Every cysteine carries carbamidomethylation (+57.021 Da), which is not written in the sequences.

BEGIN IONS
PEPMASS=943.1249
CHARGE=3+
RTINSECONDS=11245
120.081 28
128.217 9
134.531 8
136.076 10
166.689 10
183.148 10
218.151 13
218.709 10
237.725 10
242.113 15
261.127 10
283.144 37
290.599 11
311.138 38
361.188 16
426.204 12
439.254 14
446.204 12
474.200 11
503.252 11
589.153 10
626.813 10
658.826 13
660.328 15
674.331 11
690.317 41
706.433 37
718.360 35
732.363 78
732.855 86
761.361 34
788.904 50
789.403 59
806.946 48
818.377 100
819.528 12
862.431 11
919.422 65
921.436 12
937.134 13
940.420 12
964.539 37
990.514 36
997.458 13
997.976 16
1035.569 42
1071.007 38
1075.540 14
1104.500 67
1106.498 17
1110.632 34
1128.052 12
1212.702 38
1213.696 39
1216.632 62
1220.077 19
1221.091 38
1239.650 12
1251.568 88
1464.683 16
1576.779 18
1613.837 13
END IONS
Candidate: SGPFGQLFRPDNFIFGQTGAGN[+0.9840]NWAK, about even, 55%; SGPFGQLFRPDNFIFGQTGAGNN[+0.9840]WAK, about even, 40%
These differ only in where the modification sits.
Protein match: Tubulin beta-6 chain (TUBB6, Q9BUF5); Protein's organism: Homo sapiens; Precursor neutral mass: 2826.353 Da
Ion assignments for the first candidate: 218.151 = y2, 690.317 = y6, 761.361 = y7, 818.377 = y8, 919.422 = y9, 1104.500 = y11, 1251.568 = y12, 1071.007 = y19^2, 1220.077 = y22^2, 242.113 = b3, 446.204 = b5, 990.514 = b9, 658.826 = b12^2, 732.363 = b13^2, 1576.779 = b14, 788.904 = b14^2, 862.431 = b15^2, 674.331 = y13-NH3^2, 937.134 = parent-H2O^3, 474.200 = int. PDNF, 120.081 = imm(F), 789.403 = b14^2 iso1

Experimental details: Species sampled: Homo sapiens. Sample conditions: material: FFPE prostate tissue; extract: whole cell protein extract; method: super-SILAC spike-in, SAX fractionation, Q Exactive. Enzyme used for proteolysis: trypsin. How were the ions fragmented? By HCD.